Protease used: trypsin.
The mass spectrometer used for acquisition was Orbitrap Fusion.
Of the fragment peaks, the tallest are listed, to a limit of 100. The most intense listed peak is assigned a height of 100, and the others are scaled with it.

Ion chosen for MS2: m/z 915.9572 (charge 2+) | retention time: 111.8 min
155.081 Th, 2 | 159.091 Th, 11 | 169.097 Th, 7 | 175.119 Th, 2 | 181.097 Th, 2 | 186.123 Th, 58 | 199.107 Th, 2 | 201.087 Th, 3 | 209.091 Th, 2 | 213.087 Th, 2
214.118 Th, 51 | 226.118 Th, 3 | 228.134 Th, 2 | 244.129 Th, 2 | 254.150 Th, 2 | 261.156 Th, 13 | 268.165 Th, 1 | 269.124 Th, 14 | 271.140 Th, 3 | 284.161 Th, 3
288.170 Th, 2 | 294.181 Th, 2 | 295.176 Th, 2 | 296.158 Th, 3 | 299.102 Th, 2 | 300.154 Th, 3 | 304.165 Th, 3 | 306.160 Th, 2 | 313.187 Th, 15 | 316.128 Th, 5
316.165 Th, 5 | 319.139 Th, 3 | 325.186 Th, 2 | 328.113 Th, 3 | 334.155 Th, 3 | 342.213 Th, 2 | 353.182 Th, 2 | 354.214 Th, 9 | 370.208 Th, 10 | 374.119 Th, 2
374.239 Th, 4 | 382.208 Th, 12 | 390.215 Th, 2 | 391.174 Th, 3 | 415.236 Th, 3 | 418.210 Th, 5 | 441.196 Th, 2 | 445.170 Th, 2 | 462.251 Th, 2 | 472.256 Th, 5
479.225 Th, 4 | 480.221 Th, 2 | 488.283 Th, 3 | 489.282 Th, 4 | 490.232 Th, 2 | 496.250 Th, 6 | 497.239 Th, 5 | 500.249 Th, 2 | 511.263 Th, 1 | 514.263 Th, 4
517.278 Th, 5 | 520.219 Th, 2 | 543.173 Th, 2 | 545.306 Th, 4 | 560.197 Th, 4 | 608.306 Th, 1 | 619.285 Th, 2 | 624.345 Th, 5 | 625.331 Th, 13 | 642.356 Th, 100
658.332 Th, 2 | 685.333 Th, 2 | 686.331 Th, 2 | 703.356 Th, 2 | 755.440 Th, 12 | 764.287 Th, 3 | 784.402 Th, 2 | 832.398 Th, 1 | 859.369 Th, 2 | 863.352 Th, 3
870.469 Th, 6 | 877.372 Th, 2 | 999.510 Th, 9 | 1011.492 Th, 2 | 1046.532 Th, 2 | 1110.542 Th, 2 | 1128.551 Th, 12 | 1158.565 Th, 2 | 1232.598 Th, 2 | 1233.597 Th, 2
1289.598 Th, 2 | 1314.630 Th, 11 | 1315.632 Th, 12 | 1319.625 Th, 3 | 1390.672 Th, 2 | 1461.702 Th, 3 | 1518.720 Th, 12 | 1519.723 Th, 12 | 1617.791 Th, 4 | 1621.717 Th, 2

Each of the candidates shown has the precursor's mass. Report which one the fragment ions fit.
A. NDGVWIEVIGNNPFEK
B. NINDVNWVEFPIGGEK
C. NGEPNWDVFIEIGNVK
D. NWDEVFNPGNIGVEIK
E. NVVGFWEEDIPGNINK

Answer: E, NVVGFWEEDIPGNINK.

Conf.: high, 99%
Labelled peaks:
261.156: y(2)
374.239: y(3)
488.283: y(4)
545.306: y(5)
642.356: y(6)
755.440: y(7)
870.469: y(8)
999.510: y(9)
1128.551: y(10)
1314.630: y(11)
1461.702: y(12)
1518.720: y(13)
1617.791: y(14)
214.118: b(2)
313.187: b(3)
370.208: b(4)
517.278: b(5)
703.356: b(6)
832.398: b(7)
244.129: y(2)-NH3
625.331: y(6)-NH3
1110.542: y(10)-H2O
295.176: b(3)-H2O
296.158: b(3)-NH3
353.182: b(4)-NH3
686.331: b(6)-NH3
186.123: a(2)
342.213: a(4)
489.282: a(5)
155.081: internal-PG
228.134: internal-NI
268.165: internal-IPG
269.124: internal-PGN
304.165: internal-VGF
306.160: internal-FW-CO
316.128: internal-WE
334.155: internal-FW
374.119: internal-EED
382.208: internal-IPGN
391.174: internal-GFW
445.170: internal-WEE
496.250: internal-PGNIN
520.219: internal-GFWE
560.197: internal-WEED
159.091: imm W
1315.632: y(11) M+1
1519.723: y(13) M+1